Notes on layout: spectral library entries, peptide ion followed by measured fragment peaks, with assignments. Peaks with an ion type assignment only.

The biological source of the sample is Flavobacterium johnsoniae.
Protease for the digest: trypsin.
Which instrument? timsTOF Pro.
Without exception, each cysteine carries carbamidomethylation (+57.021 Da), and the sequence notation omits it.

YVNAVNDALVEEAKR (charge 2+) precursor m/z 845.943
235.141	3	a2
263.135	3	b2
285.155	1	internal VNA
303.209	1	y2
374.248	1	y3
377.181	12	b3
420.226	4	a4
448.219	10	b4
503.294	2	y4
519.289	7	a5
547.287	13	b5
614.323	1	y5-H2O
622.332	3	y11^2
632.334	9	y5
731.410	11	y6
764.412	2	y14^2
776.358	3	b7
915.528	11	y8
1030.555	8	y9
1031.562	9	y9 M+1
1059.541	1	b10
1144.594	20	y10
1243.672	5	y11
1314.712	3	y12
1410.716	5	y13-H2O
1428.747	32	y13
1690.876	100	p
Conf.: 99%